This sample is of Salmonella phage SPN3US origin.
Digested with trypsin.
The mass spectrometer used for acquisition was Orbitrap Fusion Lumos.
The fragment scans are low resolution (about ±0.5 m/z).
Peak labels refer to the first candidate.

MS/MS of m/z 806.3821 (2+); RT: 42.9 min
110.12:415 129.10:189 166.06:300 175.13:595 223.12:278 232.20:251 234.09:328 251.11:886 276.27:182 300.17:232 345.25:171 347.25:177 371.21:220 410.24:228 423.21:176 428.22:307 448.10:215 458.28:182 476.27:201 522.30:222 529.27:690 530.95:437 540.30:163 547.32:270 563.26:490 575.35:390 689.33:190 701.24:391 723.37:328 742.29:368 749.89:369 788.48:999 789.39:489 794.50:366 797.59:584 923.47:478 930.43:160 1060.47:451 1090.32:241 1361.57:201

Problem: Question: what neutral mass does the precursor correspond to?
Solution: 1610.750 Da, found by subtracting 1.00728 from the m/z and multiplying the difference by 2.

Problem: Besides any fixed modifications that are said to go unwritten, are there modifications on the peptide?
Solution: Yes. The peptide carries the following: carbamidomethylation on C6.

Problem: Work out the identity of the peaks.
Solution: y1+ +R at 175.13, y5+ at 529.27, y7+ +GD at 701.24, y9+ +ND at 930.43, y10+ +C(cam) at 1090.32, y13+ +GDV at 1361.57, y14++ +H at 749.89, b2+ +LH at 251.11, b4+ +GD at 423.21, b5+ +V at 522.30, a2+ at 223.12, precursor-H2O++ at 797.59, imm. H at 110.12

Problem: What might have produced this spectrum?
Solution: LHGDVC(cam)NDGDGVVVR
Posterior probability: 99%

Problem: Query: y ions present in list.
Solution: y1, y5, y7, y9, y10, y13 and y14.

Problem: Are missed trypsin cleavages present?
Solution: It has none.